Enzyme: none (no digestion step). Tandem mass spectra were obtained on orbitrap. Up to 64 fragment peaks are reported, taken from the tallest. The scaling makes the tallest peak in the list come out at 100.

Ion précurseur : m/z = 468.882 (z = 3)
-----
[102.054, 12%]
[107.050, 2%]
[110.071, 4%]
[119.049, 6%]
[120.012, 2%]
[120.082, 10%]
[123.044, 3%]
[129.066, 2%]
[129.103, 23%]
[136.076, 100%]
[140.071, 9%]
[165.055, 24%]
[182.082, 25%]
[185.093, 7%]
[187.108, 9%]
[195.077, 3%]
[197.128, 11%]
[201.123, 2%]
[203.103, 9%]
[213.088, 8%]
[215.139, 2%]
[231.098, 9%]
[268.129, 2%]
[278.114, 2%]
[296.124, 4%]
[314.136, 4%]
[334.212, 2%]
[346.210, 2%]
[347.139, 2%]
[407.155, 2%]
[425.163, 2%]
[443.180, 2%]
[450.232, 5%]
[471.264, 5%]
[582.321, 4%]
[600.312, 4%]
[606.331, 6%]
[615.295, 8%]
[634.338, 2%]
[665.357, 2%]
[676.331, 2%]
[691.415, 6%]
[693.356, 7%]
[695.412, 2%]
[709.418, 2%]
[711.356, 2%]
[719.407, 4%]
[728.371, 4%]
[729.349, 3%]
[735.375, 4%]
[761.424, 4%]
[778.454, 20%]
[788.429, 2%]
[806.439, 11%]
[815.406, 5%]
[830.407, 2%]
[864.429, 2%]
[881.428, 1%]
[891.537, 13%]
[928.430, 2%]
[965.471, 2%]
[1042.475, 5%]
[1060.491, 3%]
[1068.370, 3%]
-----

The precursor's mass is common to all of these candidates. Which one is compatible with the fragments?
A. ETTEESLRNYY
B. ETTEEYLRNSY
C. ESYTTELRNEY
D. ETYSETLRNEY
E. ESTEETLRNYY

ETTEESLRNYY, option A. The matched b and y ions number 6 for A, 3 for B, 2 for C, 3 for D and 4 for E.

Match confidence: 0.99
Marked peaks: 136.076 imm(Y), 182.082 y1, 102.054 a1, 231.098 b2, 203.103 a2, 213.088 b2-H2O, 615.295 y4, 1042.475 b9-H2O, 815.406 y6, 728.371 y5, 314.136 b3-H2O, 1060.491 b9, 278.114 int. NY, 928.430 b8-H2O, 201.123 int. SL, 711.356 y5-NH3, 443.180 b4-H2O